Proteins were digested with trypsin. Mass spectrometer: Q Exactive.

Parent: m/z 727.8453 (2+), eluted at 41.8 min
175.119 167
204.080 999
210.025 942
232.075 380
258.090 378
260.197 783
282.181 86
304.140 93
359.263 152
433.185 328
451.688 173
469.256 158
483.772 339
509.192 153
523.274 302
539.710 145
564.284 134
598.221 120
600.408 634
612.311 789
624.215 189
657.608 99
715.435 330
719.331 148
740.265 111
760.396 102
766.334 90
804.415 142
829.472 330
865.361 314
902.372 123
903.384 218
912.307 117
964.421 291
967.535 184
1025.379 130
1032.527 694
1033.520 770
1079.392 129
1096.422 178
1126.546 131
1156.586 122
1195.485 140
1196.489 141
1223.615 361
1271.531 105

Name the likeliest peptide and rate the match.
C[+57.0215]APC[+57.0215]HNN[+0.9840]GLAVLK
Match confidence: firm
Next best: none

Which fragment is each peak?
{"204.080": "a2", "232.075": "b2", "258.090": "int PC[+57.0215]", "260.197": "y2", "359.263": "y3", "483.772": "y9^2", "509.192": "int PC[+57.0215]HN", "539.710": "b10-H2O^2", "600.408": "y6", "612.311": "y11^2", "624.215": "int PC[+57.0215]HNN[+0.9840]", "715.435": "y7", "719.331": "parent-NH3^2", "740.265": "b6", "829.472": "y8", "912.307": "b8", "1025.379": "b9", "1079.392": "b10-NH3", "1096.422": "b10", "1126.546": "y10", "1195.485": "b11", "1196.489": "b11 isotope", "1223.615": "y11"}

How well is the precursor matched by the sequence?
From the calculated m/z, 727.8476, an error of -3.1 ppm follows.